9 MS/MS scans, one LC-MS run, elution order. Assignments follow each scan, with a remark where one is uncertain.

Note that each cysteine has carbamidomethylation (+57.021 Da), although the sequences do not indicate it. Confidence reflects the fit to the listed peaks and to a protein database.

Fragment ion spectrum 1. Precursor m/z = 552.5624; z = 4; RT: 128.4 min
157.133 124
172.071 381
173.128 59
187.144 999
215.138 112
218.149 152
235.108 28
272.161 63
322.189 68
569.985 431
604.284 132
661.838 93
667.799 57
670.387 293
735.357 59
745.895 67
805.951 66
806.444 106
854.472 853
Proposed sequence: TLGNLPAEERPKVGALINDAK isolated at M+1 [75%]
Peaks accounted for:
218.15 → y2
805.95 → y15^2
854.47 → y16^2
569.99 → y16^3
215.14 → b2
272.16 → b3
187.14 → a2
172.07 → internal-GN

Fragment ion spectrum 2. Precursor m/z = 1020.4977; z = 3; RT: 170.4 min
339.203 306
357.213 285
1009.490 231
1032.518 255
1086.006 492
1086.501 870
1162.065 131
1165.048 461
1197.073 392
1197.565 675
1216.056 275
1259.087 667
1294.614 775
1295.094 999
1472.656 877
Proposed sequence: IAATLASTGTPAFFVHPAEASHGDMGMITR isolated at M+2 [60%]
Peaks accounted for:
1472.66 → y14
1086.01 → y20^2
1165.05 → y22^2
1259.09 → y24^2
1294.61 → y25^2
357.21 → b4
339.20 → b4-H2O
1086.50 → y20^2 M+1

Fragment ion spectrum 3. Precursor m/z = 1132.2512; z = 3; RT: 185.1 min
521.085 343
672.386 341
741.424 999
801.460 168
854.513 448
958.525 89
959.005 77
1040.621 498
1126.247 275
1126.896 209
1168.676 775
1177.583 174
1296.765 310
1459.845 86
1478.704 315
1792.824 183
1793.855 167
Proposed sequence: VRVVSMPCTSVFDAQDAAYKQSVLPVEVAAR isolated at M+1 [45%] / VRVVSMPCTSVFDAQDAAYKQSVLPLEVGAR isolated at M+1 [45%]
The evidence is split between these peptides.
Peaks accounted for under the best match:
741.42 → y7
854.51 → y8
1040.62 → y10
1168.68 → y11
1296.77 → y12
1459.85 → y13
801.46 → y15^2
958.53 → y18^2
672.39 → b6
1478.70 → b13
1792.82 → b16
1177.58 → b21^2
1126.25 → precursor-NH3^3

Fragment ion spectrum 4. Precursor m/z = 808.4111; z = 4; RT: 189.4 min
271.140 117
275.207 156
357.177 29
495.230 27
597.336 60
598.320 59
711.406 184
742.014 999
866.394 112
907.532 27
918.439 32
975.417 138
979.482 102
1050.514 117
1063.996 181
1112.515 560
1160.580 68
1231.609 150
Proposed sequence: LLQDAGLPVVPPQEMTPAHFMEHMAVDKK isolated at M+1 [60%]
Peaks accounted for:
275.21 → y2
1064.00 → y18^2
1112.52 → y19^2
742.01 → y19^3
598.32 → b6
711.41 → b7
907.53 → b9
357.18 → internal-LQD

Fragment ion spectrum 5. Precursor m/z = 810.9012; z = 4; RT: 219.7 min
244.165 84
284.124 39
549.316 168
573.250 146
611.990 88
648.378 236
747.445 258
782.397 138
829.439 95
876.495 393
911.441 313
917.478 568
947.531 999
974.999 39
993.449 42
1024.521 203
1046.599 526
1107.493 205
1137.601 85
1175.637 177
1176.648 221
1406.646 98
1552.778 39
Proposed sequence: SGEDEYKALNLADPALTDAQLIEAMAQHPK isolated at M+1 [90%]
PTMs: none
Explained intensity: 38%
Backbone bonds with an ion: 10 of 29
Peaks accounted for:
244.17 → y2
782.40 → y7
911.44 → y8
1024.52 → y9
1137.60 → y10
1552.78 → y14
917.48 → y17^2
611.99 → y17^3
975.00 → y18^2
993.45 → b9
1107.49 → b10
1406.65 → b13
284.12 → internal-ADP

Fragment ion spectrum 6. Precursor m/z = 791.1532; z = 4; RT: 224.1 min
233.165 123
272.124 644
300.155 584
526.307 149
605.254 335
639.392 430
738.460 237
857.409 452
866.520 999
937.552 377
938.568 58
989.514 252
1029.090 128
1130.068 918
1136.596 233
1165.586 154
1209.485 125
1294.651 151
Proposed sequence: GDVFLADIAPLQSEHDDSEALAGAVLTLHR isolated at M+1 [90%]
PTMs: none
Explained intensity: 71%
Backbone bonds with an ion: 8 of 29
Peaks accounted for:
526.31 → y4
639.39 → y5
738.46 → y6
866.52 → y8
937.55 → y9
1130.07 → y21^2
1165.59 → y22^2
272.12 → b3
300.16 → internal-LAD

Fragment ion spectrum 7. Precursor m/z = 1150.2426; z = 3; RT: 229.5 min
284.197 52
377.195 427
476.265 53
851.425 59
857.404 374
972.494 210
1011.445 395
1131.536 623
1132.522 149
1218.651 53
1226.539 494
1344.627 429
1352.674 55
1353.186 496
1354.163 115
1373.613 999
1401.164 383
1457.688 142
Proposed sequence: YGVTLLLSSQRPSEISETIFSQCNNFVAMR isolated at M+1 [90%]
PTMs: only the fixed ones
Explained intensity: 65%
Backbone bonds with an ion: 9 of 29
Peaks accounted for:
377.20 → y3
476.27 → y4
851.43 → y7
1011.45 → y8
1226.54 → y10
1373.61 → y11
1344.63 → y23^2
1401.16 → y24^2
1457.69 → y25^2
972.49 → b18-H2O^2

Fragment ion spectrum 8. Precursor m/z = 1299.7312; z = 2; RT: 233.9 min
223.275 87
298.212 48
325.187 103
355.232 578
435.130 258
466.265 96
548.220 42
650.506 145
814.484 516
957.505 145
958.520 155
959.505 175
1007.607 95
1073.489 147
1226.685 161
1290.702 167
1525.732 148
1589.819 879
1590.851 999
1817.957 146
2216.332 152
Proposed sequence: AGLLIQLANLPEHPESVPINMLVK isolated at M+2 [60%]
Peaks accounted for:
814.48 → y7
1226.69 → y11
1589.82 → y14
355.23 → b4
1007.61 → b10
325.19 → internal-NLP

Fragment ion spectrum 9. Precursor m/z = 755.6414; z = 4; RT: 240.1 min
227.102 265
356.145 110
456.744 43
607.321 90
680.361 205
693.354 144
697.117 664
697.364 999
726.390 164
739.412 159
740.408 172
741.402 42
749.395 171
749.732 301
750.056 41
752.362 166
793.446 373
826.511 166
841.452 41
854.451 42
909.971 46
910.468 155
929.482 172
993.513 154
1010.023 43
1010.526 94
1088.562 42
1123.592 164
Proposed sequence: MTPEEALAGVTVHAATALGLGDSHGSLQVGK isolated at M+2 [60%]
Peaks accounted for:
456.74 → y9^2
841.45 → y18^2
909.97 → y19^2
1010.02 → y21^2
1123.59 → y24^2
749.40 → y24^3
697.12 → y29^4
697.36 → y29^4 M+1
749.73 → y24^3 M+1
910.47 → y19^2 M+1
1010.53 → y21^2 M+1

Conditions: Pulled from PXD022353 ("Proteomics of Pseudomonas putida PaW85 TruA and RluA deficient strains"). The biological source of the sample is Pseudomonas putida KT2440. Sample conditions: strain: PaW85 (KT2440 isogenic); material: whole cells; genotype: truA deletion; medium: M9 glucose + casamino acids; time: mid-log phase. The enzyme used for digestion was trypsin. Recorded on LTQ Orbitrap XL.